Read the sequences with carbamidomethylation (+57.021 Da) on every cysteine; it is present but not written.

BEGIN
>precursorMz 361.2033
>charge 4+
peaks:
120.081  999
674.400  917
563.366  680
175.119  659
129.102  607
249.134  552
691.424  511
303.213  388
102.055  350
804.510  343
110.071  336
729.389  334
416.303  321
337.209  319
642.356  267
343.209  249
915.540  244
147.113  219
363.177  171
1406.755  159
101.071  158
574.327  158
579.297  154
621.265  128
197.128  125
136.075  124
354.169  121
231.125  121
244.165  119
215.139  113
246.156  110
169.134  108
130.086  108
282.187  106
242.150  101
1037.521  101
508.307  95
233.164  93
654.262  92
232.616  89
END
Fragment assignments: 101.071 = imm(Q); 102.055 = imm(E); 110.071 = imm(H); 120.081 = imm(F); 175.119 = y1; 242.150 = int IQ; 249.134 = b2-NH3; 282.187 = y4²⁺; 303.213 = y2; 363.177 = b3-NH3; 563.366 = y4; 621.265 = b5-NH3; 674.400 = y5-NH3; 691.424 = y5; 804.510 = y6; 915.540 = y7-H2O
Best candidate: KHNEEIQFLKR [almost certain]
Monoisotopic mass: 1440.7837 Da; Precursor mass error: +0.2 ppm; Cleavages seen: 5 of 10; Protein: Axonemal dynein light intermediate polypeptide 1 (Dnali1, Q8BVN8); Species: Mus musculus; Precursor neutral mass: 1440.784 Da; Order not fixed by the main ion series: K1-E5, F8-L9

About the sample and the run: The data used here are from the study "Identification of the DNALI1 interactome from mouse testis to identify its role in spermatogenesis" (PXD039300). This one is from Mus musculus. Conditions of this sample: material: testis; genotype: wild type; treatment: anti-DNALI1 immunoprecipitation; extract: anti-DNALI1 immunoprecipitate; method: Orbitrap Fusion HCD DDA. Proteins were digested with trypsin. The software merged each recognised isotope cluster into one peak at charge 1.